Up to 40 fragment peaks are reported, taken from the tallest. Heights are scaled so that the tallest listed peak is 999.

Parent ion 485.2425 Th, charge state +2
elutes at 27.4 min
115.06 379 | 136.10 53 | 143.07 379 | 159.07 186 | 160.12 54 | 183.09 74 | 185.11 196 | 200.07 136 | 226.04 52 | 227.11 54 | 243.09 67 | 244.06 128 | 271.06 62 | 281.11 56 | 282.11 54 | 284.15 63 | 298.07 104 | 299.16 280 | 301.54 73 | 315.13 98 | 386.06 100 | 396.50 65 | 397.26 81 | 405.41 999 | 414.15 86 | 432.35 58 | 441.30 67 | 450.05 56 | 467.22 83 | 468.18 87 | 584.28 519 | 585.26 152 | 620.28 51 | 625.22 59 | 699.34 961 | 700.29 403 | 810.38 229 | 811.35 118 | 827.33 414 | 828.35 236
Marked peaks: 185.11 y1 +R(+10.01), 299.16 y2 +N, 584.28 y4 +VW, 699.34 y5 +D, 827.33 y6 +Q, 414.15 y6 2+, 143.07 b2 +AA, 271.06 b3 +Q, 386.06 b4 +D, 281.11 y2-H2O, 810.38 y6-NH3, 405.41 y6-H2O 2+, 115.06 a2, 243.09 a3, 467.22 b5-H2O or y3-H2O, 468.18 b5-NH3 or y3-NH3, 159.07 imm W, 585.26 y4 iso1, 700.29 y5 iso1, 811.35 y6-NH3 iso1, 828.35 y6 iso1
Best candidate: AAQDVWNR(+10.01)
Confidence: 0.99
Competing matches: none
Molecular formula: C35[13C]6H62N10[15N]4O13
Calculated mass: 968.4703 Da
Explained intensity: 81%
Bond coverage: 5 of 7
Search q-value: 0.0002
Source protein: Fatty acid synthase subunit beta (FAS1, P07149)
Location: 1686-1693
Taxon: Saccharomyces cerevisiae
Order not shown by the fragments: V5-W6

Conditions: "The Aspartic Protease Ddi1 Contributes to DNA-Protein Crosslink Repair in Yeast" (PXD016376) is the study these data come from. Sample: Saccharomyces cerevisiae. The study asks whether the conserved aspartic protease Ddi1 helps repair DNA-protein crosslinks in budding yeast. Chromatin from yeast lacking WSS1 and DDI1, complemented with either wild-type DDI1 or the protease-dead ddi1-D220A and treated with hydroxyurea, was compared by SILAC proteomics. Sample conditions: material: chromatin fraction. Protease: trypsin. Fragment spectra were generated by HCD and measured on Orbitrap Fusion. Expect fragment mass errors of up to 0.5 m/z.